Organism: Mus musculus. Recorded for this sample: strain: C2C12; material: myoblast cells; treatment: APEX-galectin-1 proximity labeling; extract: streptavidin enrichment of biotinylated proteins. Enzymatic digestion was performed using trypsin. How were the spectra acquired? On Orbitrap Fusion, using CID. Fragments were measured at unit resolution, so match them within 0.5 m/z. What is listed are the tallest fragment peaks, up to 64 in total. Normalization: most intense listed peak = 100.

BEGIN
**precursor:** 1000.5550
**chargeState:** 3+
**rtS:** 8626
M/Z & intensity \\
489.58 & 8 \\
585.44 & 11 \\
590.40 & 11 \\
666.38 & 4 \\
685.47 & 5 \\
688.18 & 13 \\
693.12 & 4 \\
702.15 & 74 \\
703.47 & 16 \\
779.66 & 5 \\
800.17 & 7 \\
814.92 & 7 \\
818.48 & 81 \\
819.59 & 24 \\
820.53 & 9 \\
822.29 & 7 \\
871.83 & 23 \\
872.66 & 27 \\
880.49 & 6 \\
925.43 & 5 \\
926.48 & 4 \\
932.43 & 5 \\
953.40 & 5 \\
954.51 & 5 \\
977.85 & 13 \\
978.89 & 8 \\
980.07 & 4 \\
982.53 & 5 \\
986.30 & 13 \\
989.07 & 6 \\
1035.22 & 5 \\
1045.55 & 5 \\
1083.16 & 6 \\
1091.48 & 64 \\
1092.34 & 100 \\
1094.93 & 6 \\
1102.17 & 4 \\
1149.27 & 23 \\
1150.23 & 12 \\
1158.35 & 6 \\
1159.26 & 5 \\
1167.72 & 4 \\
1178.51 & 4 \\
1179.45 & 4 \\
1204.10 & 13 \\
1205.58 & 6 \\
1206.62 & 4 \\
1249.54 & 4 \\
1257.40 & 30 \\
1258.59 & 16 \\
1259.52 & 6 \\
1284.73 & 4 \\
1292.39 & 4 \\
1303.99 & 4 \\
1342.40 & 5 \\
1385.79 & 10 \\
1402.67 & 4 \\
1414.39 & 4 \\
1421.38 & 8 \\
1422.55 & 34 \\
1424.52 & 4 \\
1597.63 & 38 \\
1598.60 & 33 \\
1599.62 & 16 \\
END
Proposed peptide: (tmt)-STATIN(deam)NIK(tmt)PGADYTITLYAVTGR
Conf.: very strong
PTMs: a TMT 6/10/11-plex tag on the N-terminus, deamidation on N6 and a TMT 6/10/11-plex tag on K9 | Calculated monoisotopic mass: 2998.6381 Da | Error: +1.7 ppm | Intensity explained: 42% | Bonds covered: 11 of 23 | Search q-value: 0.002 | Protein: Fibronectin (Fn1, P11276) | Protein's organism: Mus musculus | Neutral mass: 2998.643 Da
Peak identities: 590.40 is b4; 666.38 is y6; 685.47 is b5-H2O; 702.15 is b9++; 703.47 is b5; 818.48 is b6; 819.59 is b6 isotope; 871.83 is b13++; 880.49 is y8; 932.43 is b7; 977.85 is y16++; 1045.55 is b8; 1091.48 is y18++; 1102.17 is b17-H2O++; 1149.27 is y19++; 1167.72 is b18++; 1284.73 is b20++; 1342.40 is y23++; 1385.79 is b9-NH3